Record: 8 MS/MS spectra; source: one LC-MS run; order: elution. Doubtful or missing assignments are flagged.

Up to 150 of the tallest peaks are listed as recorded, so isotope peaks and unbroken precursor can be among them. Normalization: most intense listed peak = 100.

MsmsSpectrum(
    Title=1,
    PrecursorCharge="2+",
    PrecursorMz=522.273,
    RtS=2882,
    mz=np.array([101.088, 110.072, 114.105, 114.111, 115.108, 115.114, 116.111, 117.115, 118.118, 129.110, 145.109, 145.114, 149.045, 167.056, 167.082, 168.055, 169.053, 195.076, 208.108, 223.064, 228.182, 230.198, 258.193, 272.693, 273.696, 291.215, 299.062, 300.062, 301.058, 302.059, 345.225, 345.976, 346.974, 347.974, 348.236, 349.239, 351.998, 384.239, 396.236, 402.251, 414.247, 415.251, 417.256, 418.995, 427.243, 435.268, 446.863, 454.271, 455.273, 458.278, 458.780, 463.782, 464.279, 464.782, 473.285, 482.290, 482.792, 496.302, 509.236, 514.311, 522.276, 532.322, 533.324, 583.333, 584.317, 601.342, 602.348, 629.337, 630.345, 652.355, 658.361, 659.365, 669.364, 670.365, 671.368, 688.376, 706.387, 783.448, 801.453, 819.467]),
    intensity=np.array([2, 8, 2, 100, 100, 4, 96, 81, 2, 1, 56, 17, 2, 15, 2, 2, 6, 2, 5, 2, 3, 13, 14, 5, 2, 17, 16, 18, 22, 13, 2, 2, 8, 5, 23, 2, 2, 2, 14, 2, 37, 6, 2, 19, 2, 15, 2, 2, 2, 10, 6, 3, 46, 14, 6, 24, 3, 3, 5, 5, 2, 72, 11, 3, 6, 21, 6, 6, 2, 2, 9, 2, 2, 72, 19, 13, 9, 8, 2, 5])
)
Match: [iTRAQ4plex]-ISS[Phospho]PSGK[iTRAQ4plex]
Assignment confidence: confident
Assignments: 114.105 tag reporter, 114.111 tag reporter, 115.108 tag reporter, 115.114 tag reporter, 116.111 tag reporter, 117.115 tag reporter, 118.118 tag reporter isotope, 145.109 intact tag, 230.198 a1, 258.193 b1, 291.215 y1, 345.225 b2, 348.236 y2, 349.239 y2 isotope, 414.247 b3-H3PO4, 415.251 b3-H3PO4 isotope, 417.256 y3-H2O, 435.268 y3, 473.285 precursor-H3PO4^2+, 514.311 y4-H2O, 522.276 precursor^2+, 532.322 y4, 533.324 y4 isotope, 601.342 y5-H3PO4, 602.348 y5-H3PO4 isotope, 688.376 y6-H3PO4

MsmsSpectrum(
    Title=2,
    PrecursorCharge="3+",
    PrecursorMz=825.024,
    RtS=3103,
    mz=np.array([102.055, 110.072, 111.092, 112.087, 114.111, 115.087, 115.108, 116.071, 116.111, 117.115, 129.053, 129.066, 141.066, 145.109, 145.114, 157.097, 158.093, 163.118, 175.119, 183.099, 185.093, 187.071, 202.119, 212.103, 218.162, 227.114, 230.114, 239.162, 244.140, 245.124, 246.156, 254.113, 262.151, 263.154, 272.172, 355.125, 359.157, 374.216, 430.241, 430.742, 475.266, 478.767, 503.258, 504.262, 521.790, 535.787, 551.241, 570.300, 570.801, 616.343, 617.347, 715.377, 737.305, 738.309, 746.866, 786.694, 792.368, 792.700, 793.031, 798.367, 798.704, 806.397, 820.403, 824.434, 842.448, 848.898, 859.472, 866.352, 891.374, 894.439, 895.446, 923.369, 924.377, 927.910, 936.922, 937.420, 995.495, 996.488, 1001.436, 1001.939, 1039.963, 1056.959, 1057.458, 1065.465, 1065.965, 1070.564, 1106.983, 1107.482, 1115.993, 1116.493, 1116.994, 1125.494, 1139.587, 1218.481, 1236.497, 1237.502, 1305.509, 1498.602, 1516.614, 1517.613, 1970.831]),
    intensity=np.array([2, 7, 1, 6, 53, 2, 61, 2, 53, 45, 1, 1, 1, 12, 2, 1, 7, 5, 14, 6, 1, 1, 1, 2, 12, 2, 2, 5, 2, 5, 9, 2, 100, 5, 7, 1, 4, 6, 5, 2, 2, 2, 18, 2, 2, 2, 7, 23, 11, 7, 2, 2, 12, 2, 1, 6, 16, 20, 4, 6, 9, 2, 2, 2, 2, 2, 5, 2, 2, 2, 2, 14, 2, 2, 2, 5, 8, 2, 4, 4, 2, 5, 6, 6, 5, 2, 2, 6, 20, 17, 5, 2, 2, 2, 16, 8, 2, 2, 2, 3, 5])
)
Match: [iTRAQ4plex]-TQEISRPNS[Phospho]PSEGEGESSDSR
Assignment confidence: confident
Assignments: 102.055 Imm-E, 112.087 Imm-R-NH3, 114.111 tag reporter, 115.108 tag reporter, 116.111 tag reporter, 117.115 tag reporter, 145.109 intact tag, 157.097 int(PS-CO), 158.093 y1-NH3, 175.119 y1, 185.093 int(PS), 187.071 int(EG), 212.103 int(PN), 218.162 a1, 244.140 y2-H2O, 245.124 y2-NH3, 246.156 b1, 262.151 y2, 263.154 y2 isotope, 374.216 b2, 430.241 b6^2+, 430.742 b6^2+ isotope, 475.266 a3, 478.767 b7^2+, 503.258 b3, 504.262 b3 isotope, 535.787 b8^2+, 551.241 y5, 570.300 b9-H3PO4^2+, 570.801 b9-H3PO4^2+ isotope, 616.343 b4, 617.347 b4 isotope, 737.305 y7, 738.309 y7 isotope, 792.368 precursor-H3PO4^3+, 792.700 precursor-H3PO4^3+ isotope, 793.031 precursor-H3PO4^3+ 2nd isotope, 842.448 b6-NH3, 859.472 b6, 866.352 y8, 923.369 y9, 924.377 y9 isotope, 936.922 y18-H3PO4^2+, 1001.436 y19-H3PO4^2+, 1001.939 y19-H3PO4^2+ isotope, 1065.465 y20-H3PO4^2+, 1065.965 y20-H3PO4^2+ isotope, 1070.564 b8, 1139.587 b9-H3PO4, 1218.481 y12-H2O, 1236.497 y12, 1237.502 y12 isotope, 1305.509 y13-H3PO4, 1516.614 y15-H3PO4, 1517.613 y15-H3PO4 isotope

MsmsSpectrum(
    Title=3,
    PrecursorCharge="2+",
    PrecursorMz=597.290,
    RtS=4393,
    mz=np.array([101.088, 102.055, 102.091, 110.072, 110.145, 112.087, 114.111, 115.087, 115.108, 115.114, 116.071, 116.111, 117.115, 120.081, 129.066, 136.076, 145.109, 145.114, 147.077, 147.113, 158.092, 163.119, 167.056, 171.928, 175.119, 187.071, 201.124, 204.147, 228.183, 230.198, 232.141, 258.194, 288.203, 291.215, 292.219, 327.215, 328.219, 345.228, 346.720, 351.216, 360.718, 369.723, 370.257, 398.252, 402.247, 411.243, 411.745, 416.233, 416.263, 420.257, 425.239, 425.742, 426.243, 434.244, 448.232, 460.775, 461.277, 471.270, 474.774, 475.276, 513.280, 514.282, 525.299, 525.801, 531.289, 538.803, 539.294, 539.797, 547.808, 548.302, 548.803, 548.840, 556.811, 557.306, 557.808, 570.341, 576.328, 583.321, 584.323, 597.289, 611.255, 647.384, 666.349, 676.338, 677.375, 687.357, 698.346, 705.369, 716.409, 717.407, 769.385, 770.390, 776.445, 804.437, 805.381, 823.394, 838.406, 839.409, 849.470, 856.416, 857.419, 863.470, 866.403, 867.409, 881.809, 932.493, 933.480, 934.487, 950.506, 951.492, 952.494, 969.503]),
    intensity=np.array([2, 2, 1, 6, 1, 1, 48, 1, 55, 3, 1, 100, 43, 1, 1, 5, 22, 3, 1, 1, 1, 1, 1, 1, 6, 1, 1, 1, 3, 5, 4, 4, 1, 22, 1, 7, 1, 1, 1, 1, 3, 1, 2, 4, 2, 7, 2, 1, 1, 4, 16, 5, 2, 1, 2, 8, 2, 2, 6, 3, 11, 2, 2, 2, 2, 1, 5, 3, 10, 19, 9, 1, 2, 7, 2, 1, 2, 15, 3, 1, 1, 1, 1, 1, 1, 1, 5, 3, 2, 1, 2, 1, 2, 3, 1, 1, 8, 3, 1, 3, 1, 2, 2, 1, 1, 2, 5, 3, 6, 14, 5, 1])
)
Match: [iTRAQ4plex]-LS[Phospho]ADYEK[iTRAQ4plex]
Assignment confidence: confident
Assignments: 102.055 Imm-E, 114.111 tag reporter, 115.108 tag reporter, 115.114 tag reporter, 116.111 tag reporter, 117.115 tag reporter, 136.076 Imm-Y, 145.109 intact tag, 230.198 a1, 258.194 b1, 291.215 y1, 292.219 y1 isotope, 327.215 b2-H3PO4, 328.219 b2-H3PO4 isotope, 398.252 b3-H3PO4, 402.247 y2-H2O, 420.257 y2, 513.280 b4-H3PO4, 514.282 b4-H3PO4 isotope, 548.302 precursor-H3PO4^2+, 548.803 precursor-H3PO4^2+ isotope, 583.321 y3, 584.323 y3 isotope, 597.289 precursor^2+, 611.255 b4, 676.338 b5-H3PO4, 698.346 y4, 769.385 y5, 770.390 y5 isotope, 805.381 b6-H3PO4, 838.406 y6-H3PO4, 839.409 y6-H3PO4 isotope

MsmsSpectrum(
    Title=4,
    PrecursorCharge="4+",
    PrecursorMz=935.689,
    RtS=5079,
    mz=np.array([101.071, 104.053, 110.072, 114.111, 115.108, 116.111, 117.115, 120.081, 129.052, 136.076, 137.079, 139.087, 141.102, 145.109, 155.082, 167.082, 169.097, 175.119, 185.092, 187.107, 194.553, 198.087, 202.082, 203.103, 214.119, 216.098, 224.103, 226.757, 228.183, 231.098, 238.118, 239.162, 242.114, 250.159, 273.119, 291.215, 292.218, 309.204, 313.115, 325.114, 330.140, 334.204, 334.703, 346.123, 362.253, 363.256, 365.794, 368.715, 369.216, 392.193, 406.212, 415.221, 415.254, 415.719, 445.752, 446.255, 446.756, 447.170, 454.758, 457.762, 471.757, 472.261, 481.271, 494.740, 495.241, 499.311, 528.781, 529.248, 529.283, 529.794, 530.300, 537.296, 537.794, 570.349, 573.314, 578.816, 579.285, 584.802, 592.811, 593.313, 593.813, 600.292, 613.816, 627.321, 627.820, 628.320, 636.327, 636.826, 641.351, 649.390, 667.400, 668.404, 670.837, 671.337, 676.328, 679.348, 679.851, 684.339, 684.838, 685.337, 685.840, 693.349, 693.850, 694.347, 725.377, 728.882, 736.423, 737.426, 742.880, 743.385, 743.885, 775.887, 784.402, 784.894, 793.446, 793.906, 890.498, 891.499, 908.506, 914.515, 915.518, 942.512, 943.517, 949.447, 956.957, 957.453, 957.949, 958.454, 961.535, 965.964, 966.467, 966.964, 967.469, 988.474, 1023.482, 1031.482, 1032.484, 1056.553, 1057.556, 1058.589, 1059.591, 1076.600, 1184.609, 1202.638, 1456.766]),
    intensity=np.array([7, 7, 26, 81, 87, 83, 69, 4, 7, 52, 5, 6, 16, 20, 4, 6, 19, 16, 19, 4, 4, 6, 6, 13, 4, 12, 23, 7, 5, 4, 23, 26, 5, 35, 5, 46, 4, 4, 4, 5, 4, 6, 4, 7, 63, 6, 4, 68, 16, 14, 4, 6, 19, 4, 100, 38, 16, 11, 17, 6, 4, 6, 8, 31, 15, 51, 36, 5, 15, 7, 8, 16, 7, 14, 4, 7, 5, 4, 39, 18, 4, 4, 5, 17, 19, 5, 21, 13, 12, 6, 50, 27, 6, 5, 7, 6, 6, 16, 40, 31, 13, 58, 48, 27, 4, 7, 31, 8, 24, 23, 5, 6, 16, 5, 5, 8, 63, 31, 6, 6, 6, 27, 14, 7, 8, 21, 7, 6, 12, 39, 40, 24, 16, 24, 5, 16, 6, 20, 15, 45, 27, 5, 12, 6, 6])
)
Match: [iTRAQ4plex]-NRPETSLNQSNVTTEDMYTNGSPAPGS[Phospho]PAHAK[iTRAQ4plex]
Assignment confidence: confident
Assignments: 101.071 Imm-Q, 104.053 Imm-M, 110.072 Imm-H, 114.111 tag reporter, 115.108 tag reporter, 116.111 tag reporter, 117.115 tag reporter, 136.076 Imm-Y, 137.079 Imm-Y isotope, 141.102 int(PA-CO), 145.109 intact tag, 155.082 int(PG), 167.082 int(SP-H2O), 169.097 int(PA), 185.092 int(SP), 198.087 int(QS-H2O), 202.082 int(SN), 203.103 int(TT), 214.119 int(NV), 216.098 int(QS), 224.103 int(GSP-H2O), 231.098 int(ET), 242.114 int(GSP), 250.159 y3^2+, 273.119 int(TNG), 291.215 y1, 292.218 y1 isotope, 330.140 int(NQS), 334.204 y5^2+, 334.703 y5^2+ isotope, 346.123 int(TED), 362.253 y2, 363.256 y2 isotope, 368.715 y6-H3PO4^2+, 369.216 y6-H3PO4^2+ isotope, 406.212 b6-H2O^2+, 415.221 b6^2+, 415.254 b2, 415.719 b6^2+ isotope, 445.752 y8-H3PO4^2+, 446.255 y8-H3PO4^2+ isotope, 446.756 y8-H3PO4^2+ 2nd isotope, 447.170 int(TTED), 471.757 b7^2+, 481.271 y9-H3PO4^2+, 494.740 y8^2+, 495.241 y8^2+ isotope, 499.311 y3, 528.781 b8^2+, 529.283 b8^2+ isotope, 529.794 y10-H3PO4^2+, 530.300 y10-H3PO4^2+ isotope, 570.349 y4, 573.314 y11-H3PO4^2+, 592.811 b9^2+, 593.313 b9^2+ isotope, 593.813 b9^2+ 2nd isotope, 627.321 b10-H2O^2+, 627.820 b10-H2O^2+ isotope, 628.320 b10-H2O^2+ 2nd isotope, 636.327 b10^2+, 636.826 b10^2+ isotope, 641.351 b4, 667.400 y5, 668.404 y5 isotope, 684.339 b11-H2O^2+, 684.838 b11-NH3^2+, 685.337 b11-NH3^2+ isotope, 685.840 b11-NH3^2+ 2nd isotope, 693.349 b11^2+, 693.850 b11^2+ isotope, 694.347 b11^2+ 2nd isotope, 725.377 b5-NH3, 736.423 y6-H3PO4, 737.426 y6-H3PO4 isotope, 742.880 b12^2+, 743.385 b12^2+ isotope, 743.885 b12^2+ 2nd isotope, 784.402 b13-H2O^2+, 793.446 y7-H3PO4, 890.498 y8-H3PO4, 891.499 y8-H3PO4 isotope, 914.515 a7, 915.518 a7 isotope, 942.512 b7, 943.517 b7 isotope, 956.957 b16-H2O^2+, 957.453 b16-NH3^2+, 957.949 b16-NH3^2+ isotope, 958.454 b16-NH3^2+ 2nd isotope, 961.535 y9-H3PO4, 965.964 b16^2+, 966.467 b16^2+ isotope, 966.964 b16^2+ 2nd isotope, 967.469 b16^2+ 3rd isotope, 988.474 y8, 1031.482 b17^2+, 1056.553 b8, 1057.556 b8 isotope, 1058.589 y10-H3PO4, 1059.591 y10-H3PO4 isotope, 1184.609 b9, 1202.638 y12-H3PO4

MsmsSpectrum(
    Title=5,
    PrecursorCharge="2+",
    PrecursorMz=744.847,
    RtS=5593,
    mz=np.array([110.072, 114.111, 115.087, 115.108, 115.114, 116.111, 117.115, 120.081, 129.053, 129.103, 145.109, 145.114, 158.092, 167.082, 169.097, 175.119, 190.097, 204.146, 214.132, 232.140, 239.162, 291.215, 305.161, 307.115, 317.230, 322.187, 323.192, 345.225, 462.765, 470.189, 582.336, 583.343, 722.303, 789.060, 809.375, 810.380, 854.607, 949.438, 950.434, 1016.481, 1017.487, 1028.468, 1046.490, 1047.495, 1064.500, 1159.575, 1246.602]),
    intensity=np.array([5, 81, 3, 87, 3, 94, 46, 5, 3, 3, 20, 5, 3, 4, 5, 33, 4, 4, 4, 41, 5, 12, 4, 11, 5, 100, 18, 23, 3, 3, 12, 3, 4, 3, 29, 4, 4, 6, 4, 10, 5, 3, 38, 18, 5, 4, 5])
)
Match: [iTRAQ4plex]-SLPAS[Phospho]PSTSDFR
Assignment confidence: confident
Assignments: 114.111 tag reporter, 115.108 tag reporter, 115.114 tag reporter, 116.111 tag reporter, 117.115 tag reporter, 120.081 Imm-F, 145.109 intact tag, 158.092 y1-NH3, 169.097 int(PA), 175.119 y1, 204.146 a1, 232.140 b1, 305.161 y2-NH3, 317.230 a2, 322.187 y2, 323.192 y2 isotope, 345.225 b2, 582.336 b5-H3PO4, 583.343 b5-H3PO4 isotope, 809.375 y7, 810.380 y7 isotope, 949.438 y9-H3PO4, 950.434 y9-H3PO4 isotope, 1046.490 y10-H3PO4, 1047.495 y10-H3PO4 isotope, 1159.575 y11-H3PO4

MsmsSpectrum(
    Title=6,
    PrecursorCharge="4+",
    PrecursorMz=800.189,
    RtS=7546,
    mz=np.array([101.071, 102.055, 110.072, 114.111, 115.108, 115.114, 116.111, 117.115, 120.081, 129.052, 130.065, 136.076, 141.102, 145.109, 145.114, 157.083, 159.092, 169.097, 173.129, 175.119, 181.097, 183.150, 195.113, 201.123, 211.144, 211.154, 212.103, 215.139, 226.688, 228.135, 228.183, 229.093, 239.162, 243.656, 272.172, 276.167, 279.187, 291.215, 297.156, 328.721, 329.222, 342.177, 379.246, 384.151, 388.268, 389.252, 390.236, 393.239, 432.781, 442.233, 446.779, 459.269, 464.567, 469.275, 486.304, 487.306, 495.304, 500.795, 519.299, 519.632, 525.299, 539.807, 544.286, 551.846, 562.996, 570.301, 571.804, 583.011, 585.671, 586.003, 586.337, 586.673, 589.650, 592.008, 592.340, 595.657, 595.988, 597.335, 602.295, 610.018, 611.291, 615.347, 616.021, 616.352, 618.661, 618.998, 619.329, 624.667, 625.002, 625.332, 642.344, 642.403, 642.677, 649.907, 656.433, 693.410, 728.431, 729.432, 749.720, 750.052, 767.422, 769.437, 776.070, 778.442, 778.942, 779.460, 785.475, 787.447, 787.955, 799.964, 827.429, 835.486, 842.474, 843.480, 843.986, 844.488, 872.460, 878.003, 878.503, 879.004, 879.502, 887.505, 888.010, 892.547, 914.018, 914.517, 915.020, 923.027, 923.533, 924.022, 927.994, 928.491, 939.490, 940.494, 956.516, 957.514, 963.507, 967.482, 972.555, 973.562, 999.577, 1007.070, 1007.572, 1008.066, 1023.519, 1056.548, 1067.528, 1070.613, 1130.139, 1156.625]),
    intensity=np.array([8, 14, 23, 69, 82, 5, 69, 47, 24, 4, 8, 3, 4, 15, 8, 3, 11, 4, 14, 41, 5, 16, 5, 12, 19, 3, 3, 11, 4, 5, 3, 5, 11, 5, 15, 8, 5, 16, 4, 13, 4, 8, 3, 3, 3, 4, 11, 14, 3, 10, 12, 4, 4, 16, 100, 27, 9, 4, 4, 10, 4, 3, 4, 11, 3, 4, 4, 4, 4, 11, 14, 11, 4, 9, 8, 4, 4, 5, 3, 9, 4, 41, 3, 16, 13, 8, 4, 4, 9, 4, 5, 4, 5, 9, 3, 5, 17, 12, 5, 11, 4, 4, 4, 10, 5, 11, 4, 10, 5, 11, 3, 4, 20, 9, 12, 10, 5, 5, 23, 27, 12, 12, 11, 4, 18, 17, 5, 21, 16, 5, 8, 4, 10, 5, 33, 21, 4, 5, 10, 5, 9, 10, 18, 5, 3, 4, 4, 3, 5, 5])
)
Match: [iTRAQ4plex]-AK[iTRAQ4plex]S[Phospho]VEVDNK[iTRAQ4plex]STLSAVSLNNLEPITR
Assignment confidence: confident
Assignments: 102.055 Imm-E, 114.111 tag reporter, 115.108 tag reporter, 115.114 tag reporter, 116.111 tag reporter, 117.115 tag reporter, 145.109 intact tag, 173.129 int(LS-CO), 175.119 y1, 183.150 int(PI-CO), 201.123 int(LS), 211.144 int(PI), 215.139 int(TL), 228.135 int(LN), 229.093 int(NN), 243.656 y4^2+, 276.167 y2, 279.187 b3-H3PO4^2+, 328.721 b4-H3PO4^2+, 329.222 b4-H3PO4^2+ isotope, 342.177 int(LNN), 389.252 y3, 393.239 b5-H3PO4^2+, 442.233 b5^2+, 469.275 y4-NH3, 486.304 y4, 487.306 y4 isotope, 595.657 b12^3+, 595.988 b12^3+ isotope, 597.335 y5-H2O, 615.347 y5, 616.352 y5 isotope, 624.667 b13^3+, 625.002 b13^3+ isotope, 625.332 b13^3+ 2nd isotope, 656.433 b4-H3PO4, 693.410 b9-H3PO4^2+, 728.431 y6, 729.432 y6 isotope, 785.475 b5-H3PO4, 787.447 b11-H3PO4^2+, 787.955 b11-H3PO4^2+ isotope, 827.429 b11-H2O^2+, 842.474 y7, 843.480 y7 isotope, 843.986 b12-H3PO4^2+, 844.488 b12-H3PO4^2+ isotope, 887.505 b13-H3PO4^2+, 888.010 b13-H3PO4^2+ isotope, 923.027 b14-H3PO4^2+, 923.533 b14-H3PO4^2+ isotope, 939.490 y8-NH3, 940.494 y8-NH3 isotope, 956.516 y8, 957.514 y8 isotope, 963.507 b14-NH3^2+, 972.555 b15-H3PO4^2+, 999.577 b7-H3PO4, 1056.548 b16-NH3^2+, 1156.625 y10

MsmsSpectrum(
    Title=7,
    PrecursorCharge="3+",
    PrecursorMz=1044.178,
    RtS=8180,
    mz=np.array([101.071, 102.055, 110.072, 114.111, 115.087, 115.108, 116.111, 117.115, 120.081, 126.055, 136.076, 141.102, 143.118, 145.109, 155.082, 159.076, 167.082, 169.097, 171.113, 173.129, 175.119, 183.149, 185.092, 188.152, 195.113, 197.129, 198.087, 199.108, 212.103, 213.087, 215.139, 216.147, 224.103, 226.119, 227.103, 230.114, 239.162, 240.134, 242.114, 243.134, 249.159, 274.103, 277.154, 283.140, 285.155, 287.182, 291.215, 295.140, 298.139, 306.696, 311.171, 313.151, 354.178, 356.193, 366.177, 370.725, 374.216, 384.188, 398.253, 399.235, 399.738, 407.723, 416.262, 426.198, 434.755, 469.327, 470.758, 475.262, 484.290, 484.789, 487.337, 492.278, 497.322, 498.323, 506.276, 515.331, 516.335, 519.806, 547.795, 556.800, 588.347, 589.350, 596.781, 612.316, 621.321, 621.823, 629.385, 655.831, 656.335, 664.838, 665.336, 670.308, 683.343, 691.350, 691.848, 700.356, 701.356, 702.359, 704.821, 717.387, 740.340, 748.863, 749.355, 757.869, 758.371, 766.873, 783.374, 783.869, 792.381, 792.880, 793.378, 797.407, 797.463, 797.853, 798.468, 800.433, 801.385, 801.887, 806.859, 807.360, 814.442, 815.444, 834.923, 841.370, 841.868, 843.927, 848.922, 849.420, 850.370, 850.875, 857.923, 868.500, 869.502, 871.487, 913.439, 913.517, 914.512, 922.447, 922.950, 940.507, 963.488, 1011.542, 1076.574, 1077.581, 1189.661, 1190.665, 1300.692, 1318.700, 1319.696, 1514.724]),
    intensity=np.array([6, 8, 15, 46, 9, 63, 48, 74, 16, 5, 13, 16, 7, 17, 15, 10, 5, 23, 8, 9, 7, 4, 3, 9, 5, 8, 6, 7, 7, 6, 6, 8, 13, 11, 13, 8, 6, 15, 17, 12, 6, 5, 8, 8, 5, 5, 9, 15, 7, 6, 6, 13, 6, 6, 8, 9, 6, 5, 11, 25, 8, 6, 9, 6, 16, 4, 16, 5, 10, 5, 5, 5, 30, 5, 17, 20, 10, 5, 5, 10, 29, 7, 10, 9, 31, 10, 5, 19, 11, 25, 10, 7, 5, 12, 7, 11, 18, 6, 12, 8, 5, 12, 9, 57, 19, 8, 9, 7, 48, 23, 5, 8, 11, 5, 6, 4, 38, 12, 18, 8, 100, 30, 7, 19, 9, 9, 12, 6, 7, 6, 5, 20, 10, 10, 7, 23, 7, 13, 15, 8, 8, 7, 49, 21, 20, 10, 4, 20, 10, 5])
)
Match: [iTRAQ4plex]-AASVRQNS[Phospho]ATESADSIEIYVPEAQTRL
Assignment confidence: probable
Assignments: 101.071 Imm-Q, 102.055 Imm-E, 114.111 tag reporter, 115.108 tag reporter, 116.111 tag reporter, 117.115 tag reporter, 136.076 Imm-Y, 145.109 intact tag, 159.076 int(AS), 188.152 a1, 197.129 int(VP), 199.108 int(PE-CO), 212.103 int(QT-H2O), 215.139 int(IE-CO), 216.147 b1, 227.103 int(PE), 230.114 int(QT), 243.134 int(IE), 249.159 int(IY-CO), 274.103 int(SAD), 277.154 int(IY), 287.182 b2, 298.139 int(PEA), 374.216 b3, 407.723 y7^2+, 426.198 int(PEAQ), 470.758 b8-H3PO4^2+, 506.276 b9-H3PO4^2+, 556.800 b10-H3PO4^2+, 588.347 y5, 589.350 y5 isotope, 596.781 b10-H2O^2+, 621.321 b11-H3PO4^2+, 621.823 b11-H3PO4^2+ isotope, 629.385 b5, 664.838 b12-H3PO4^2+, 665.336 b12-H3PO4^2+ isotope, 670.308 b11^2+, 683.343 int(PEAQTR), 700.356 y6-NH3, 704.821 b12-H2O^2+, 717.387 y6, 740.340 b13-H2O^2+, 757.869 b14-H3PO4^2+, 758.371 b14-H3PO4^2+ isotope, 797.407 y7-NH3, 797.853 b14-H2O^2+, 801.385 b15-H3PO4^2+, 801.887 b15-H3PO4^2+ isotope, 806.859 b14^2+, 807.360 b14^2+ isotope, 814.442 y7, 815.444 y7 isotope, 841.370 b15-H2O^2+, 841.868 b15-H2O^2+ isotope, 850.370 b15^2+, 850.875 b15^2+ isotope, 857.923 b16-H3PO4^2+, 871.487 b7, 913.517 y8, 914.512 y8 isotope, 922.447 b17-H3PO4^2+, 922.950 b17-H3PO4^2+ isotope, 940.507 b8-H3PO4, 1011.542 b9-H3PO4, 1076.574 y9, 1077.581 y9 isotope, 1189.661 y10, 1190.665 y10 isotope, 1300.692 y11-H2O, 1318.700 y11, 1319.696 y11 isotope, 1514.724 b14-H3PO4

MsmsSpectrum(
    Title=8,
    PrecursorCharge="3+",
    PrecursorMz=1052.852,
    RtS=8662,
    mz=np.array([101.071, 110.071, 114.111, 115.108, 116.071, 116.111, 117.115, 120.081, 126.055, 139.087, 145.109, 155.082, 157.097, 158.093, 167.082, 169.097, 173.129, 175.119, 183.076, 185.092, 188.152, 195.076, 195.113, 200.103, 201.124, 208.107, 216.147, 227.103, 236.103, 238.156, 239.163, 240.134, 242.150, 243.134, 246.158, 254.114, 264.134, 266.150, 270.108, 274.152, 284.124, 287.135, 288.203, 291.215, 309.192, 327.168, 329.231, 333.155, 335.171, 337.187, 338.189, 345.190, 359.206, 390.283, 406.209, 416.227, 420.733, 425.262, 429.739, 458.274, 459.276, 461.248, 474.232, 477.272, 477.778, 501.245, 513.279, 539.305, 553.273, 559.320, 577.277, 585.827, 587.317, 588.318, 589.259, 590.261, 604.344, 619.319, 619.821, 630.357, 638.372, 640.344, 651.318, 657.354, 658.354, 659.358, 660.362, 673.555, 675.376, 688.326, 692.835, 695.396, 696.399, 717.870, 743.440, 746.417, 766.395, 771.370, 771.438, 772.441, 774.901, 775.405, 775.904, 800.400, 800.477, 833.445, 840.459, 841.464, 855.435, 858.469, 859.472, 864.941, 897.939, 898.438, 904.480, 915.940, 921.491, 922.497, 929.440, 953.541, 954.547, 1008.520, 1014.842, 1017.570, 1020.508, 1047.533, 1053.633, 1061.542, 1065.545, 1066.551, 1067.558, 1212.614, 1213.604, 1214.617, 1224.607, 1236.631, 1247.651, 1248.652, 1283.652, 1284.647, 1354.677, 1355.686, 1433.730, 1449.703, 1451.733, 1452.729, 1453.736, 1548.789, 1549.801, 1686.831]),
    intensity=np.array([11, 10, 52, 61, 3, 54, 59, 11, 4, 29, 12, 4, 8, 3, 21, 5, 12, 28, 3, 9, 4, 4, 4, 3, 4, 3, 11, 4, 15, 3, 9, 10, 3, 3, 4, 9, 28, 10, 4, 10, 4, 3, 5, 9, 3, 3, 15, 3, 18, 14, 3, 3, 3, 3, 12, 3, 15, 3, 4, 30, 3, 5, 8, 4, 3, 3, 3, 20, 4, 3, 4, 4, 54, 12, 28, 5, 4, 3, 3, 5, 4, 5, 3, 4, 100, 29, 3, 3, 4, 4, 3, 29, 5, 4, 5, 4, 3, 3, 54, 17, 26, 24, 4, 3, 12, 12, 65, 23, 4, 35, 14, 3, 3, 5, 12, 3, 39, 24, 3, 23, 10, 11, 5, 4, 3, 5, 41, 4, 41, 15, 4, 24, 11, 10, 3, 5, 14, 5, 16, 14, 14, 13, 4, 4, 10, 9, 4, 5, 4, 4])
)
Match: [iTRAQ4plex]-ALEEALSIQASPSS[Phospho]PPAAFGSPEGVGGHLR
Assignment confidence: possible
Other candidates: [iTRAQ4plex]-ALEEALSIQAS[Phospho]PSSPPAAFGSPEGVGGHLR - possible; [iTRAQ4plex]-ALEEALSIQASPS[Phospho]SPPAAFGSPEGVGGHLR - unlikely
Localization is not certain.
Assignments, taking the likeliest candidate: 101.071 Imm-Q, 110.071 Imm-H, 114.111 tag reporter, 115.108 tag reporter, 116.111 tag reporter, 117.115 tag reporter, 120.081 Imm-F, 145.109 intact tag, 157.097 int(GV), 158.093 y1-NH3, 167.082 int(SP-H2O), 169.097 int(PA), 173.129 int(LS-CO), 175.119 y1, 185.092 int(SP), 188.152 a1, 195.113 int(PP), 200.103 int(QA), 201.124 int(LS), 216.147 b1, 227.103 int(PE), 240.134 int(PAA), 242.150 int(IQ), 243.134 int(LE), 266.150 int(PPA), 284.124 int(PEG), 287.135 int(QAS), 288.203 y2, 329.231 b2, 337.187 int(PPAA), 338.189 int(PPAA) isotope, 425.262 y3, 458.274 b3, 459.276 b3 isotope, 461.248 y9^2+, 539.305 y5, 559.320 a4, 587.317 b4, 588.318 b4 isotope, 630.357 a5, 638.372 y6, 640.344 b5-H2O, 658.354 b5, 659.358 b5 isotope, 660.362 b5 2nd isotope, 695.396 y7, 696.399 y7 isotope, 743.440 a6, 771.438 b6, 772.441 b6 isotope, 774.901 y16^2+, 775.405 y16^2+ isotope, 775.904 y16^2+ 2nd isotope, 840.459 b7-H2O, 841.464 b7-H2O isotope, 858.469 b7, 859.472 b7 isotope, 921.491 y9, 922.497 y9 isotope, 953.541 b8-H2O, 954.547 b8-H2O isotope, 1008.520 y10, 1047.533 y11-H2O, 1065.545 y11, 1066.551 y11 isotope, 1067.558 y11 2nd isotope, 1212.614 y12, 1236.631 y26-H3PO4^2+, 1283.652 y13, 1284.647 y13 isotope, 1354.677 y14, 1355.686 y14 isotope, 1433.730 y15-H2O, 1451.733 y15, 1452.729 y15 isotope, 1453.736 y15 2nd isotope, 1548.789 y16, 1549.801 y16 isotope

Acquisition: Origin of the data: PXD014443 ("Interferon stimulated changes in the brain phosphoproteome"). Organism(s): Mus musculus. Sample conditions: material: primary astrocytes; extract: singly phosphorylated peptides; fraction: 2. Proteins were proteolysed with trypsin. Instrument of acquisition: Q Exactive.